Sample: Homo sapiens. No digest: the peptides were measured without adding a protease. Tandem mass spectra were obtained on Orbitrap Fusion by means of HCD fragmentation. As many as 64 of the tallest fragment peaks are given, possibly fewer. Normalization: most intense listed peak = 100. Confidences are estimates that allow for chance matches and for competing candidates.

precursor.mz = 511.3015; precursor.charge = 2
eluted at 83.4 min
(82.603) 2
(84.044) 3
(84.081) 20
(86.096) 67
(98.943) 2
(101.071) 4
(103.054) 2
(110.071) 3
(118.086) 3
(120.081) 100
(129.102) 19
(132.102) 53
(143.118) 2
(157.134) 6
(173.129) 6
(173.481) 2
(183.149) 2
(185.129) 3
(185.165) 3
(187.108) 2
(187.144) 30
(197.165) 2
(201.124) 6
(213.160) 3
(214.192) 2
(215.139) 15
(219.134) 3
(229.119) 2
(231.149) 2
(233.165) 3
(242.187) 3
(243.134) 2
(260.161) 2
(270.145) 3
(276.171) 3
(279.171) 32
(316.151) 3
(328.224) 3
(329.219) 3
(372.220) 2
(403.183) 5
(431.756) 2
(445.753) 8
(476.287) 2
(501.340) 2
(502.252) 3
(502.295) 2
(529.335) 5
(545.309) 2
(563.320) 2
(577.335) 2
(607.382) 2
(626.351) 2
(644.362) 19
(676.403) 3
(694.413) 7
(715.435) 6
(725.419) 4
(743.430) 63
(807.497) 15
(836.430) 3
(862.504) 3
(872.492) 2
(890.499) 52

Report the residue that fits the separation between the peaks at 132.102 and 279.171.
The step is 147.069; phenylalanine (F) has residue mass 147.068 and matches it.

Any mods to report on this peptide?
No modifications to list.

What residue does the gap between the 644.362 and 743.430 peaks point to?
Observed 99.068, residue mass 99.068, matched to valine (V).

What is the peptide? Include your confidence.
KLSSLDVFI
How sure: confident

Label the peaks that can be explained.
84.081: K-NH3 immonium | 86.096: L/I immonium | 120.081: F immonium | 132.102: y1 | 173.129: internal LS-CO | 201.124: internal LS | 214.192: a2 | 229.119: internal LD | 242.187: b2 | 279.171: y2 | 316.151: internal SLD | 329.219: b3 | 372.220: b7++ | 403.183: internal SSLD | 445.753: b8++ | 501.340: a5 | 502.295: parent-H2O++ | 529.335: b5 | 626.351: b6-H2O | 644.362: b6 | 715.435: a7 | 725.419: b7-H2O | 743.430: b7 | 862.504: a8 | 872.492: b8-H2O | 890.499: b8

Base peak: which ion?
That peak, m/z 120.081, is F immonium: the immonium ion of phenylalanine.